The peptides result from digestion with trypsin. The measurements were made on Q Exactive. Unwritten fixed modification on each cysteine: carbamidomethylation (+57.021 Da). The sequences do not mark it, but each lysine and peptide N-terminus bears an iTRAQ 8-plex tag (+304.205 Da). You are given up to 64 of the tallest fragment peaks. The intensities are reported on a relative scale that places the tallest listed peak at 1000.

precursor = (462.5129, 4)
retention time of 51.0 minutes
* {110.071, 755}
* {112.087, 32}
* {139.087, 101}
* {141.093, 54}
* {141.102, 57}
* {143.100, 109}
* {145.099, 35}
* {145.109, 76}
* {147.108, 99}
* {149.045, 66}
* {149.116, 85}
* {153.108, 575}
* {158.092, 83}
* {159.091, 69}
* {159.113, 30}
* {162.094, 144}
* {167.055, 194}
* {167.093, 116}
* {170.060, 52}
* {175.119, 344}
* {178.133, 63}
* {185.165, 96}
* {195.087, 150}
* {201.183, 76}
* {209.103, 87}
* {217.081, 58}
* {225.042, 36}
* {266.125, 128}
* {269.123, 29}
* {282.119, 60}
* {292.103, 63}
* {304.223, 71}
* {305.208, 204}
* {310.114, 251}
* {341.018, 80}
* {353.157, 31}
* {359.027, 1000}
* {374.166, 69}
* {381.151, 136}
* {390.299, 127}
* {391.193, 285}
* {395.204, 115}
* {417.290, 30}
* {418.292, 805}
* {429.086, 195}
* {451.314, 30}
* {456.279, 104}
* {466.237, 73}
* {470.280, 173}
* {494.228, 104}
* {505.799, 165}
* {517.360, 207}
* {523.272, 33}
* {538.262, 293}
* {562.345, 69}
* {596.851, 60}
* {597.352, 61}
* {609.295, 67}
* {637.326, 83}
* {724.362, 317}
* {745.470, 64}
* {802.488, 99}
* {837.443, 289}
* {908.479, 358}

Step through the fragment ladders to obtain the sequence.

Precursor m/z = 462.5129, charge = 4+, neutral mass = 1846.022 Da.

y ladder, starting at 19.018 for water plus a proton, read from the C-terminus:
y1 175.119: +156.101 = R
y3 391.193: +216.074 = a gap consistent with D + T, or E + S
y4 538.262: +147.069 = F
y5 637.326: +99.064 = V
y6 724.362: +87.036 = S
y7 837.443: +113.081 = L/I
y8 908.479: +71.036 = A
Step from the final y ion to the whole peptide (MH+): 938.55 = an unassigned stretch

Beginning at a proton (1.007), read the b ions from the N-terminus:
b1 418.292: +417.285 = L/I with the terminal +304.21
b2 517.360: +99.068 = V
b4 745.470: +228.110 = a gap consistent with D + L/I, or E + V, or M + P
b5 802.488: +57.018 = G

Joining the ladders at b 802.488 and y 908.479: 137.07 = H

Reading, N- to C-terminus: LV<228.110>GHALSVF<216.074>R (unresolved stretches are given as masses). L is written for L/I.

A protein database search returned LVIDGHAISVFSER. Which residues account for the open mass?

Gap 228.110 -> ID (228.111)
Gap 216.074 -> SE (216.075)
Its calculated mass is 1846.026 Da, and the precursor gives 1846.022.

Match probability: 99%
Peak assignments:
110.071 Imm-H
112.087 Imm-R-NH3
158.092 y1-NH3
167.093 GH-CO internal
175.119 y1
195.087 GH internal
209.103 HA internal
217.081 SE internal
266.125 GHA internal
305.208 cleaved tag
310.114 DGH internal
374.166 y3-NH3
381.151 DGHA internal
390.299 a1
391.193 y3
418.292 b1
470.280 b6++
505.799 b7++
517.360 b2
523.272 y9++
538.262 y4
562.345 b8++
596.851 b9-H2O++
597.352 b9-H2O++ iso1
609.295 y11++
637.326 y5
724.362 y6
745.470 b4
802.488 b5
837.443 y7
908.479 y8